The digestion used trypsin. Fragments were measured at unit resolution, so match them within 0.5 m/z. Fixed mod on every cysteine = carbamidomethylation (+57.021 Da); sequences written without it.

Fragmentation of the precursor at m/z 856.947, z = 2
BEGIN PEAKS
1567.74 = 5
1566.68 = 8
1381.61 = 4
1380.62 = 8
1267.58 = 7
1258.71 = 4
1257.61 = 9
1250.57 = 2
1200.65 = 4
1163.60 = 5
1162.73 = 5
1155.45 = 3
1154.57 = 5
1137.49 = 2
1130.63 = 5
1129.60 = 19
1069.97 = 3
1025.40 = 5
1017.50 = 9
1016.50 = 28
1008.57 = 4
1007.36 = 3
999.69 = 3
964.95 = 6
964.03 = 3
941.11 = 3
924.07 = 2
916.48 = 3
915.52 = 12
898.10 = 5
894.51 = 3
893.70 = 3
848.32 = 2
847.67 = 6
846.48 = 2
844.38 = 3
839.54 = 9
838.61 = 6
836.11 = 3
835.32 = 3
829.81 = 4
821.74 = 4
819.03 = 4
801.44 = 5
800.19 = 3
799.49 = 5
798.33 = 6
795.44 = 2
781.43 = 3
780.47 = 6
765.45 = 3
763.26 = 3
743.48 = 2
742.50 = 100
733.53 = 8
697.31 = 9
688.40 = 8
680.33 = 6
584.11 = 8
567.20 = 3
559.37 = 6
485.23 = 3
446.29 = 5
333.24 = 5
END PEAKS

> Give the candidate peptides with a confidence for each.
1. DNPEGALTNIELLWK [confident]

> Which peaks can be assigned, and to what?
y2+ (333.24); y3+ (446.29); a5+ (485.23); y4+ (559.37); b6-NH3+ (567.20); b6+ (584.11); b7-NH3+ (680.33); y5+ (688.40); b7+ (697.31); y13-H2O++ (733.53); y13++ (742.50); b8-H2O+ (780.47); b8+ (798.33); y6+ (801.44); y7+ (915.52); y7+ 13C (916.48); b10-H2O+ (1007.36); y8+ (1016.50); y8+ 13C (1017.50); b10+ (1025.40); y9+ (1129.60); y9+ 13C (1130.63); b11-NH3+ (1137.49); b11+ (1154.57); b11+ 13C (1155.45); y10+ (1200.65); b12-NH3+ (1250.57); y11+ (1257.61); y11+ 13C (1258.71); b12+ (1267.58); b13+ (1380.62); b13+ 13C (1381.61); b14+ (1566.68); b14+ 13C (1567.74)

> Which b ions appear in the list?
b6, b7, b8, b10, b11, b12, b13 and b14.